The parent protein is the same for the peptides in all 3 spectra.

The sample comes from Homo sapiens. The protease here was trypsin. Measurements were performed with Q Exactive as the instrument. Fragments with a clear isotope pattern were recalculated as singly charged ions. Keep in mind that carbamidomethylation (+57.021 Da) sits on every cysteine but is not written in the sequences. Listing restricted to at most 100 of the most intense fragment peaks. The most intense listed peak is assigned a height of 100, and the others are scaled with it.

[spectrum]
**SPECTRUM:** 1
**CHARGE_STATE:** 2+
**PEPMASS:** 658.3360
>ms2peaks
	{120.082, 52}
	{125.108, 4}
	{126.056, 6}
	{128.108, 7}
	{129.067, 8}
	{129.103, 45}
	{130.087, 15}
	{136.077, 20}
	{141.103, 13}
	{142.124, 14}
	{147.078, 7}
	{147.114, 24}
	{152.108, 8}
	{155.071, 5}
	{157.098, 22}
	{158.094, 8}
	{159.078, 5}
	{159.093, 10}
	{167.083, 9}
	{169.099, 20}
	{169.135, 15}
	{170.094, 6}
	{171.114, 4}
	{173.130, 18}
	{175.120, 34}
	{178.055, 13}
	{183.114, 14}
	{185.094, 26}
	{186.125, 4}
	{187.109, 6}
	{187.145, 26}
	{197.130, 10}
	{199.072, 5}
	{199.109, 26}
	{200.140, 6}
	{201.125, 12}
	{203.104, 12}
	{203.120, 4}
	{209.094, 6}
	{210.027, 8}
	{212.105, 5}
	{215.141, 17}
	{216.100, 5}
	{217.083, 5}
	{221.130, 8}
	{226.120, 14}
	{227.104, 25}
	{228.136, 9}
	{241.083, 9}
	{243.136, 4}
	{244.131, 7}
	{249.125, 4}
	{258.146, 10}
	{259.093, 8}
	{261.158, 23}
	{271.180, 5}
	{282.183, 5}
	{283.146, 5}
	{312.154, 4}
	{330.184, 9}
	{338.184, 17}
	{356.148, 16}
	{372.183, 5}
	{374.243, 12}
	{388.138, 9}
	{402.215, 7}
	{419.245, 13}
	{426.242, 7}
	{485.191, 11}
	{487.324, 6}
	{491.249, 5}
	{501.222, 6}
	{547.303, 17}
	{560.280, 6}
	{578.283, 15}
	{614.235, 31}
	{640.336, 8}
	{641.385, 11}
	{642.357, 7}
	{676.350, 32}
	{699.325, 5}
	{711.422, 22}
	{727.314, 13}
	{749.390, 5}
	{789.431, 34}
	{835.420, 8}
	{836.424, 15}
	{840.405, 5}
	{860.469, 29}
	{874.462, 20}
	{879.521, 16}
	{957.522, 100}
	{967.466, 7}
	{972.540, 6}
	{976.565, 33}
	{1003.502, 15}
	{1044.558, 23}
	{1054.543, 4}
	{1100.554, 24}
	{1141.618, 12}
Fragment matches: y(1) (175.120), y(3) (419.245), y(4) (547.303), y(5) (676.350), y(6) (789.431), y(7) (860.469), y(8) (957.522), y(9) (1044.558), y(10) (1141.618), b(7) (640.336), y(1)-NH3 (158.094), y(3)-NH3 (402.215), a(2) (147.078), a(3) (244.131), int. PAL (282.183), immonium F (120.082)
Shortlist:
1. SSPSPALEQPFR (99%)

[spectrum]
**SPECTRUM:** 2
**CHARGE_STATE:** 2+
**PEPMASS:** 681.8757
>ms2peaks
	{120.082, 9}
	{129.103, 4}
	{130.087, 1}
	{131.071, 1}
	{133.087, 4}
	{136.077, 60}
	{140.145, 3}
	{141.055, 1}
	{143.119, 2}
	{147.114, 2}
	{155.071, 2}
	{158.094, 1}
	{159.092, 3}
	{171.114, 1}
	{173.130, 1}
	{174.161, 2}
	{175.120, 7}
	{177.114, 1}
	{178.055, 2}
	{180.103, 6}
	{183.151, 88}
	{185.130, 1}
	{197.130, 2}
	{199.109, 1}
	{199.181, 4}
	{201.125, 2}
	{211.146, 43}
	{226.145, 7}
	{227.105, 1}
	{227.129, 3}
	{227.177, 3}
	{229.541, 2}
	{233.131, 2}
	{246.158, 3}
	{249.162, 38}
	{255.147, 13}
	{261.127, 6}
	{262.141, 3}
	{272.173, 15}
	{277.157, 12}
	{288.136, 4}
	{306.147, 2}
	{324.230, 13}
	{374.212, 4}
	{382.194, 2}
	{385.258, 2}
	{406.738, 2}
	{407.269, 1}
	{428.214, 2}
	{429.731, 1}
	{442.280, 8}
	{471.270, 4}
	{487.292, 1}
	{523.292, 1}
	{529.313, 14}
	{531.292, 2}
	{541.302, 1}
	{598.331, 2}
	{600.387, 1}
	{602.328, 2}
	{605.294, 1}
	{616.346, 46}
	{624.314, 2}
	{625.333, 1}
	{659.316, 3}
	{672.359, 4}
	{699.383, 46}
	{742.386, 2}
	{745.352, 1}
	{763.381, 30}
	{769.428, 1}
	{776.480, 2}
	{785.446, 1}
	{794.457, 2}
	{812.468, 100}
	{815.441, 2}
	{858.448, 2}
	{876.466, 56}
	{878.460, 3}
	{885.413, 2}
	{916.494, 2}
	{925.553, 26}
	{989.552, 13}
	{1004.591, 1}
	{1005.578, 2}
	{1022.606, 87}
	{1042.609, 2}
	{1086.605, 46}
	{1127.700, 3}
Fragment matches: y(1) (175.120), y(2) (272.173), y(3) (385.258), y(4) (442.280), y(5) (529.313), y(6) (616.346), y(7) (763.381), y(7)²⁺ (382.194), y(8) (876.466), y(9) (989.552), y(10) (1086.605), y(11)²⁺ (625.333), b(2) (277.157), b(3) (374.212), b(4) (487.292), y(1)-NH3 (158.094), y(2)-NH3 (255.147), y(6)-H2O (598.331), y(7)-CH4SO (699.383), y(8)-CH4SO (812.468), y(8)-H2O (858.448), y(8)-H2O²⁺ (429.731), y(9)-CH4SO (925.553), y(10)-CH4SO (1022.606), a(2) (249.162), int. GL-CO (143.119), int. GL (171.114), int. PI-CO (183.151), int. IL-CO (199.181), int. PI (211.146), int. IL (227.177), int. YP-CO (233.131), int. YP (261.127), int. PIL (324.230), int. PILM[Oxidation] (471.270), immonium Y (136.077)
Shortlist:
1. LYPILM[Oxidation]SSGLPR (99%)

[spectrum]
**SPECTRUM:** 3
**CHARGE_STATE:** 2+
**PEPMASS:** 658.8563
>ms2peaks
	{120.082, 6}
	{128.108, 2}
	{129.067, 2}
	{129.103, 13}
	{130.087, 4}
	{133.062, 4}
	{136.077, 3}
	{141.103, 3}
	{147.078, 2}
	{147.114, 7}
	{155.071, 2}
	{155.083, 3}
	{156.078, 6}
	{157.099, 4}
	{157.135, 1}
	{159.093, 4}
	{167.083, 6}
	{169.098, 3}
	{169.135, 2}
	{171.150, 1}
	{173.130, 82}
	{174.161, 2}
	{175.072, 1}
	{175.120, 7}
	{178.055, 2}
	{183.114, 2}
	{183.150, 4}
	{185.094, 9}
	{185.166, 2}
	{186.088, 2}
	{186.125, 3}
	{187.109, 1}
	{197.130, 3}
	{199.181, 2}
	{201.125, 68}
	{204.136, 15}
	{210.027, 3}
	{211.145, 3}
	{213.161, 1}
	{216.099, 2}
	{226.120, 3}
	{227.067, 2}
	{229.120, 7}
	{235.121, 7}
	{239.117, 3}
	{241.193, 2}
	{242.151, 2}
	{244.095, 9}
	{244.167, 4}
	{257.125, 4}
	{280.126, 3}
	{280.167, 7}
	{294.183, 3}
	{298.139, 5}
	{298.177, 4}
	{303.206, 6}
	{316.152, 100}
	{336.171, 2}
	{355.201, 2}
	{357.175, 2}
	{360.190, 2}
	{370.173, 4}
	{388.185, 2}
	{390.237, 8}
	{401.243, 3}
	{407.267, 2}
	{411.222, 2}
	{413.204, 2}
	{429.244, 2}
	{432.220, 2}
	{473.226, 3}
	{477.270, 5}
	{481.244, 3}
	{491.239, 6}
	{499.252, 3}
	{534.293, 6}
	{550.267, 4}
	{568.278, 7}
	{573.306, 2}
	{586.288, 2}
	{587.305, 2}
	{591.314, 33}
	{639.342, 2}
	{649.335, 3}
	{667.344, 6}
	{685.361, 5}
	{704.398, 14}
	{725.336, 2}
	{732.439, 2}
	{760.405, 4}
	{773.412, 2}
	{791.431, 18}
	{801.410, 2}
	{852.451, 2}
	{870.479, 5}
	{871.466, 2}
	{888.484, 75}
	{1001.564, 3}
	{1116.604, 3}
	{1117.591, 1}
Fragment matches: y(1) (147.114), y(2) (204.136), y(3) (303.206), y(4) (390.237), y(5) (477.270), y(6) (534.293), y(7) (591.314), y(8) (704.398), y(9) (791.431), y(10) (888.484), y(11) (1001.564), y(12) (1116.604), b(2) (201.125), b(3) (316.152), y(1)-H2O (129.103), y(1)-NH3 (130.087), y(2)-H2O (186.125), y(2)-NH3 (187.109), y(7)-H2O (573.306), y(10)-H2O (870.479), y(10)-NH3 (871.466), b(2)-H2O (183.114), b(3)-H2O (298.139), b(4)-H2O (411.222), a(2) (173.130), int. SS-CO (147.078), int. VG (157.099), int. PS-H2O (167.083), int. SS (175.072), int. LP-CO (183.150), int. PS (185.094), int. LP (211.145), int. LD (229.120), int. LPS-H2O (280.167), int. LPS (298.177), int. PSIG (355.201), int. DLPS (413.204), int. PSIGGS (499.252)
Shortlist:
1. SLDLPSIGGSSVGK (99%)

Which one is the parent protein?
Synergin gamma (SYNRG, Q9UMZ2).

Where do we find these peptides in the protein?
LYPILMSSGLPR (321-332), SLDLPSIGGSSVGK (812-825), SSPSPALEQPFR (1084-1095).

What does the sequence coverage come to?
They cover 38 of 1314 residues (3%).